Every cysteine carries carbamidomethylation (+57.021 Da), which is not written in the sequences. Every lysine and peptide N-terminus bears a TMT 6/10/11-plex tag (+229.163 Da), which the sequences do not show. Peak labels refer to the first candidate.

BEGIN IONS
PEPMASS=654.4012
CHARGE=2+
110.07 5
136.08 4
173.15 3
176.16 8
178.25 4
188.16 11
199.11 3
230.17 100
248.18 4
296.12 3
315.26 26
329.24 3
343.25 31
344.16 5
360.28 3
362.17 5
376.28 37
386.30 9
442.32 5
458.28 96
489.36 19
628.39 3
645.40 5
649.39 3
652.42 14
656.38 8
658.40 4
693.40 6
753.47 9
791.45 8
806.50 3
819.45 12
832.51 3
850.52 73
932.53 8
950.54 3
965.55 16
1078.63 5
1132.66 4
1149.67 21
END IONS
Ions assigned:
- y1, 376.28
- y2, 489.36
- y3, 652.42
- y4, 753.47
- y5, 850.52
- y6, 965.55
- b1, 343.25
- b2, 458.28
- b4, 656.38
- b5, 819.45
- b6, 932.53
- y5-H2O, 832.51
- a1, 315.26
- a4, 628.39
- a5, 791.45
- parent-H2O²⁺, 645.40
- internal PT, 199.11
- internal PTY-H2O, 344.16
- internal PTY, 362.17
- imm. Y, 136.08
- cleaved tag, 230.17
Assignment: LDPTYLK
Estimated probability: 0.99
Next best: n/a
PTMs: only the fixed ones
Formula: C56[13C]8H104N10[15N]2O16
Monoisotopic mass: 1306.7902 Da
Mass error: -1.8 ppm
Backbone bonds with an ion: 6 of 6
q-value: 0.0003
Source protein: Aromatic-L-amino-acid decarboxylase (DDC, P20711)
Protein positions: 328-334
Observed mass: 1306.788 Da
Residues the ladder does not order: none

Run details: Sample source (organism): Homo sapiens. The sample was digested using trypsin. Recorded on Q Exactive.